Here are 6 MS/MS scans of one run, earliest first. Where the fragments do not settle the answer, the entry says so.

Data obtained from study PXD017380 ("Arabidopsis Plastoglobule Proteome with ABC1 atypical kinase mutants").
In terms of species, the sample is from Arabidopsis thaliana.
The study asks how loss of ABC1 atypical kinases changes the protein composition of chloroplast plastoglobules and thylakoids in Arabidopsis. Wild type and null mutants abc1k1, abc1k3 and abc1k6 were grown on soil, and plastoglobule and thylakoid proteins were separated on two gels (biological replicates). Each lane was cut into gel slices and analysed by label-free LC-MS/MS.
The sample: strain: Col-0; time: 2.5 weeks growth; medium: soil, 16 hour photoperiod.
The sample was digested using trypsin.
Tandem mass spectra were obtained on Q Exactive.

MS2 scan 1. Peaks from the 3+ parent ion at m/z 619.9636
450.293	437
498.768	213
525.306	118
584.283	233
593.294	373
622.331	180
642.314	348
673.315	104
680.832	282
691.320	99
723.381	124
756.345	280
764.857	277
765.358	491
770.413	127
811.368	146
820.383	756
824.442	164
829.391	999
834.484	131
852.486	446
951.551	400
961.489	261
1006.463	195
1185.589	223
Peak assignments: 622.331 (y_5), 723.381 (y_6 +T), 824.442 (y_7 +T), 961.489 (y_8 +H), 1185.589 (y_10 +AH[Oxidation]), 593.294 (y_10^2), 764.857 (y_13^2 +EDV), 829.391 (y_14^2 +E), 673.315 (b_6), 584.283 (y_10-H2O^2), 756.345 (y_13-NH3^2), 820.383 (y_14-H2O^2), 765.358 (y_13^2 M+1)
Peptide: SLEEDVAH[Oxidation]HTTGDFRK
How sure: 35%

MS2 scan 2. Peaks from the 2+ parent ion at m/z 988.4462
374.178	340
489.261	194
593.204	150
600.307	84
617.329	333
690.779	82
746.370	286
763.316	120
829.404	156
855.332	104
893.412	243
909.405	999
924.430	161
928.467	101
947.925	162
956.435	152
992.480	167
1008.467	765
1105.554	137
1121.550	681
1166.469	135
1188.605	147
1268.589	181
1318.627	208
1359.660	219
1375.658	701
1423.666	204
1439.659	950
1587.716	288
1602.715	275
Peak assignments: 489.261 (y_4), 617.329 (y_5 +Q), 746.370 (y_6 +E), 909.405 (y_7 +M[Dioxidation]), 1008.467 (y_8 +V), 1121.550 (y_9 +L), 1268.589 (y_10 +M[Oxidation]), 1439.659 (y_12 +GN), 1602.715 (y_13 +Y), 374.178 (b_3 +LME), 855.332 (b_7), 600.307 (y_5-NH3), 1318.627 (y_11-CH4SO), 1375.658 (y_12-CH4SO)
Peptide: LMEYGNM[Oxidation]LVM[Dioxidation]EQENVK
How sure: 90%

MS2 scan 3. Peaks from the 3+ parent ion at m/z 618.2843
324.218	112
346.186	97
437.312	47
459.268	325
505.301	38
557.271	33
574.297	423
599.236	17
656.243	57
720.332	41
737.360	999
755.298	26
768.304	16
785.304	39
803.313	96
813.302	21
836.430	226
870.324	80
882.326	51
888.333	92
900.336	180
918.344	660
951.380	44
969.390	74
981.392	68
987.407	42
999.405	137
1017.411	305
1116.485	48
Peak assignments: 346.186 (y_3 +NGR), 459.268 (y_4 +I), 574.297 (y_5 +D), 737.360 (y_6 +Y), 836.430 (y_7 +V), 599.236 (b_6), 656.243 (b_7 +G), 803.313 (b_8 +F), 918.344 (b_9 +D), 1017.411 (b_10 +V), 1116.485 (b_11 +V), 557.271 (y_5-NH3), 720.332 (y_6-NH3), 785.304 (b_8-H2O), 900.336 (b_9-H2O), 999.405 (b_10-H2O)
Peptide: SSLSAEGFDVVYDINGR with an aluminium ion in place of three protons (+23.958 Da) (unlocalised)
How sure: 90%

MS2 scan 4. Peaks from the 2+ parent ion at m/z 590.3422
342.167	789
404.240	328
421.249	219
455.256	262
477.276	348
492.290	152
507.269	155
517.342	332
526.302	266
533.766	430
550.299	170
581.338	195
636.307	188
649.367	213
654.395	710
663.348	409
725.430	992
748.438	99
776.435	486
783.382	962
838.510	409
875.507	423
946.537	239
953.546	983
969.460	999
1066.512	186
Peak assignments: 517.342 (y_5), 654.395 (y_6 +H), 725.430 (y_7 +A), 838.510 (y_8 +L), 953.546 (y_9 +D), 477.276 (y_9^2), 342.167 (b_3 +[Formyl]-VVD), 455.256 (b_4 +L), 663.348 (b_6 +AH), 776.435 (b_7 +L), 875.507 (b_8 +V), 946.537 (b_9 +A), 748.438 (a_7), 581.338 (precursor-H2O^2)
Peptide: [Formyl]-VVDLAHLVASK
How sure: 85%

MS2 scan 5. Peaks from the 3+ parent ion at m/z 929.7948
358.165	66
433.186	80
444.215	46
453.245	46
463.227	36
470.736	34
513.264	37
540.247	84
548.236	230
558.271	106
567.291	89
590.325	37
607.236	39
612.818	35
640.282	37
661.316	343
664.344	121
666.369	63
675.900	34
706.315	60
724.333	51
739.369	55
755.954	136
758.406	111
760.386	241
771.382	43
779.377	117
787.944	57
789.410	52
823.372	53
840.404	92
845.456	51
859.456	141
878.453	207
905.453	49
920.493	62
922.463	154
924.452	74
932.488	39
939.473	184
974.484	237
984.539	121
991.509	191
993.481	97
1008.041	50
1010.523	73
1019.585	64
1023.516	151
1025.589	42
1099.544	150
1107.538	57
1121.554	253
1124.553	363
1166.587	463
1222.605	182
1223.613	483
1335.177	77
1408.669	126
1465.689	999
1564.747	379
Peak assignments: 548.236 (y_5), 661.316 (y_6 +L), 760.386 (y_7 +V), 859.456 (y_8 +V), 974.484 (y_9 +D), 1121.554 (y_10 +F), 1222.605 (y_11 +T), 1408.669 (y_13 +GE), 1465.689 (y_14 +G), 1564.747 (y_15 +V), 558.271 (b_5), 840.404 (b_8 +PAN), 939.473 (b_9 +V), 1010.523 (b_10 +A), 1124.553 (b_11 +N), 1223.613 (b_12 +V), 724.333 (y_14-H2O^2), 823.372 (b_8-NH3), 993.481 (b_10-NH3), 1107.538 (b_11-NH3), 453.245 (int PANVA), 567.291 (int PANVAN)
Peptide: TVWGNPANVANVVGGETFDVVLDNN[Deamidated]GK
How sure: 80%
Competing matches: TVWGNPANVANVVGGETFDVVLDN[Deamidated]NGK (prob. 15%)
Too few site-determining ions to place the modification firmly.

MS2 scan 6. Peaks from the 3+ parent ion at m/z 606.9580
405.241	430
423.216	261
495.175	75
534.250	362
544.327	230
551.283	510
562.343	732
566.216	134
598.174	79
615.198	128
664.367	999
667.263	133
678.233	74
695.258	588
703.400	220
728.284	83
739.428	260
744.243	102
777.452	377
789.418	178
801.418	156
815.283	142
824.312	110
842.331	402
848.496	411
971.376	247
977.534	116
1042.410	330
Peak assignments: 551.283 (y_4), 664.367 (y_5 +L), 777.452 (y_6 +L), 848.496 (y_7 +A), 977.534 (y_8 +E), 495.175 (b_4), 566.216 (b_5 +A), 695.258 (b_6 +E), 842.331 (b_7 +F), 971.376 (b_8 +E), 1042.410 (b_9 +A), 534.250 (y_4-NH3), 678.233 (b_6-NH3), 824.312 (b_7-H2O), 667.263 (a_6)
Peptide: NLNEAEFEALLQEFK with an aluminium ion in place of three protons (+23.958 Da) (unlocalised)
How sure: 90%